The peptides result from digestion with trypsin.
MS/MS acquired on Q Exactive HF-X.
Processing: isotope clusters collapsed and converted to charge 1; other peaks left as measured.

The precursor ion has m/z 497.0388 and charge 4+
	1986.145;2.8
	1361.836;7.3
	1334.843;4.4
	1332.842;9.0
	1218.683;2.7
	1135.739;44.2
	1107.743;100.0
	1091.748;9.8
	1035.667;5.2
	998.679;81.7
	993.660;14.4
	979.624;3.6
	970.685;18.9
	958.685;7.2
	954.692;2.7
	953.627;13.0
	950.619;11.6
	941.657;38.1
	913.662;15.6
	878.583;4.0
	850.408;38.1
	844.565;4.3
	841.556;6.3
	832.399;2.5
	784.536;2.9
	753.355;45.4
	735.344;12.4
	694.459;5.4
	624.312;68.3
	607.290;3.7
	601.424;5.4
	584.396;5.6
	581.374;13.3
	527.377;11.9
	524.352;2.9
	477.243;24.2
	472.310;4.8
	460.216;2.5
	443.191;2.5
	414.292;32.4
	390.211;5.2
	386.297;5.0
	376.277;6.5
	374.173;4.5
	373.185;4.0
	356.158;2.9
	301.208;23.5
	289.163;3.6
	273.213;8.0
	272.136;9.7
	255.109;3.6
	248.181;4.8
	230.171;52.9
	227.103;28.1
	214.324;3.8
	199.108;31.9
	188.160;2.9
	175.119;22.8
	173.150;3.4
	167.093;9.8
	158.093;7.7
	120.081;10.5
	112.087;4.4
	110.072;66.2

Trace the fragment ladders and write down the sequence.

From precursor m/z 497.0388 and charge 4+, the neutral mass comes to 1984.126 Da.

From the C-terminus, the y series, with water plus one proton (19.018) as its origin:
y1 175.119: +156.101 = R
y2 289.163: +114.044 = N
y3 390.211: +101.048 = T
y4 477.243: +87.032 = S
y5 624.312: +147.069 = F
y6 753.355: +129.043 = E
y7 850.408: +97.053 = P
Last y -> MH+ (whole peptide): 1134.73 = unidentified residues

b series read N-terminus first; origin at a proton (1.007):
b1 301.208: +300.201 = A with the terminal +229.16
b2 414.292: +113.084 = L/I
b3 527.377: +113.085 = L/I
b4 584.396: +57.019 = G
b5 941.657: +357.261 = K(+229.16)
b6 998.679: +57.022 = G
b7 1135.739: +137.060 = H
b9 1361.836: +226.097 = a gap, perhaps E + P

The peptide in the match is [+229.1629]-ALIGK[+229.1629]GHPEFSTNR, at 1984.126 Da by calculation. The mass differences alone cannot distinguish L from I.

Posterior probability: 99%
Peak assignments: a7 at 1107.743, b6 at 998.679, y5 at 624.312, imm H at 110.072, whole tag at 230.171, y6 at 753.355, b7 at 1135.739, b5 at 941.657, y7 at 850.408, b2 at 414.292, internal-PE-CO at 199.108, internal-PE at 227.103, y4 at 477.243, b1 at 301.208, y1 at 175.119, a6 at 970.685, a5 at 913.662, y6-H2O at 735.344, b3 at 527.377, imm F at 120.081, y2-NH3 at 272.136, a1 at 273.213, y1-NH3 at 158.093, b9 at 1361.836, b4 at 584.396, y3 at 390.211, a2 at 386.297, internal-GK[+229.1629]G at 472.310, internal-PEF at 374.173, imm R-NH3 at 112.087, y3-NH3 at 373.185, y5-NH3 at 607.290, y2 at 289.163, y4-NH3 at 460.216, y7-H2O at 832.399